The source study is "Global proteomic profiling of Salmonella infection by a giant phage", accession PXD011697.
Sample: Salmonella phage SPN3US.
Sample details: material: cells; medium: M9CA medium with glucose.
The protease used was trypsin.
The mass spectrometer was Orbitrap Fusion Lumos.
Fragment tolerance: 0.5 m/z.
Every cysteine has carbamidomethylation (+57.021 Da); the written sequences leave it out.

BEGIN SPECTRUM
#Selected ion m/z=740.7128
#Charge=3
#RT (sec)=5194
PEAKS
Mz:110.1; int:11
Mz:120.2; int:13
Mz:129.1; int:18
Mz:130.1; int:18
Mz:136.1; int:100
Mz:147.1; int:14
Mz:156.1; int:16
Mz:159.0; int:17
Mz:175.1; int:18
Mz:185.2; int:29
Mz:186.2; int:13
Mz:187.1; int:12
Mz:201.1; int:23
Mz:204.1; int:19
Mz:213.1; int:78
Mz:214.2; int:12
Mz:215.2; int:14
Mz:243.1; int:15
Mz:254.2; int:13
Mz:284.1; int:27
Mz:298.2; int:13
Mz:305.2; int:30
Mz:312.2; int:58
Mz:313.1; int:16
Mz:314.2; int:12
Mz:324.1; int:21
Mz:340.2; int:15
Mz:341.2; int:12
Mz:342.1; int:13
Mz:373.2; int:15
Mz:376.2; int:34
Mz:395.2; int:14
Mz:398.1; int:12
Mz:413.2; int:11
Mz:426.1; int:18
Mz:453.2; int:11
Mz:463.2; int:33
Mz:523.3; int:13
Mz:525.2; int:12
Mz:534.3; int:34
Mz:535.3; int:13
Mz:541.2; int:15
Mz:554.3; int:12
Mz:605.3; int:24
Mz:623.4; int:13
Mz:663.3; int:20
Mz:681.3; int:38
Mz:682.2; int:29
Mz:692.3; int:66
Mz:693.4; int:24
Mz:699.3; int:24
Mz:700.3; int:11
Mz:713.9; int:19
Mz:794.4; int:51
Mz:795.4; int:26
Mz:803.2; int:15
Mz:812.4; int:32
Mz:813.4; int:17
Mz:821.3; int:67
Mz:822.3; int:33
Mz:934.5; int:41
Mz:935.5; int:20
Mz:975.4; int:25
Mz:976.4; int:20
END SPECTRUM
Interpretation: [Acetyl]-WLAQGTIYPDVIESAASATGK (fair, 80%)
Observed mass: 2219.117 Da
Marked peaks: {"129.1": "y1-H2O", "136.1": "imm Y", "147.1": "y1", "159.0": "imm W", "201.1": "a1", "204.1": "y2", "305.2": "y3", "324.1": "b2-H2O", "342.1": "b2", "376.2": "y4", "395.2": "b3-H2O", "413.2": "b3", "463.2": "y5", "534.3": "y6", "535.3": "y6 13C", "541.2": "b4", "605.3": "y7", "623.4": "y13^2", "681.3": "b6-H2O", "692.3": "y8", "693.4": "y8 13C", "699.3": "b6", "794.4": "b7-H2O", "812.4": "b7", "813.4": "b7 13C", "821.3": "y9", "822.3": "y9 13C", "934.5": "y10", "935.5": "y10 13C", "975.4": "b8"}